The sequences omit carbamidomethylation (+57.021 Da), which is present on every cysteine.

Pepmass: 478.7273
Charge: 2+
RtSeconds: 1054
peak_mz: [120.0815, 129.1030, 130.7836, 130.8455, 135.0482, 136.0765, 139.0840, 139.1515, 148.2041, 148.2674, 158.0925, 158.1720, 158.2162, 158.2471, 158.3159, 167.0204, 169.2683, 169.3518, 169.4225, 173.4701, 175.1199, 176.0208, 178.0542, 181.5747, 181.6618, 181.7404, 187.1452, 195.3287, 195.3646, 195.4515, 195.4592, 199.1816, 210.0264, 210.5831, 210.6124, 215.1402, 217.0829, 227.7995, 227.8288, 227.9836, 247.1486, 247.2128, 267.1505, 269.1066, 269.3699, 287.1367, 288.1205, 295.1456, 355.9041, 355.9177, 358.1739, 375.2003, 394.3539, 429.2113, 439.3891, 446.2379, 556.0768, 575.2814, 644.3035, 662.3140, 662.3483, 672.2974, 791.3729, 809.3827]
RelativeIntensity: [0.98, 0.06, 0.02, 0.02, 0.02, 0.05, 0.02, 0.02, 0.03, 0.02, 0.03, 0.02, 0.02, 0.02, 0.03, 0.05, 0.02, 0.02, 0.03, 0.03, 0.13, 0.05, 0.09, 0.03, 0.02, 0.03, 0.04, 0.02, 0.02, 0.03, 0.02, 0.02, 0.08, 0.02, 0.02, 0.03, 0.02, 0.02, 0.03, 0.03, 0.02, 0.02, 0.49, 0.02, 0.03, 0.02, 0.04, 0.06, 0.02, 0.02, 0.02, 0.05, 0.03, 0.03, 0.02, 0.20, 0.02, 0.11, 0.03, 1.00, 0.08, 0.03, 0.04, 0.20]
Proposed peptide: FFSEAAER (confident, 99%)
Monoisotopic mass: 955.4399 Da
Precursor error: +0.1 ppm
Explained intensity: 70%
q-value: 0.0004
Source protein: Lon protease (lon, Q1PXW3)
Neutral mass: 955.440 Da
Peak annotations:
120.0815,imm. F
158.0925,y1-NH3
175.1199,y1
217.0829,int(SE)
267.1505,a2
287.1367,y2-NH3
288.1205,int(SEA)
295.1456,b2
358.1739,y3-NH3
375.2003,y3
429.2113,y4-NH3
446.2379,y4
575.2814,y5
644.3035,y6-H2O
662.3140,y6
791.3729,y7-H2O
809.3827,y7

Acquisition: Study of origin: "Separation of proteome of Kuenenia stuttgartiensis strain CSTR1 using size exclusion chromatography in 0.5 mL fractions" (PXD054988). The biological source of the sample is Candidatus Kuenenia stuttgartensis. Sample conditions: run type: fraction series; strain: CSTR1; material: cell extract; extract: size exclusion fraction F18 (0.5 mL); fraction: F18. Cleavage enzyme: trypsin. Setup: Orbitrap Fusion, HCD.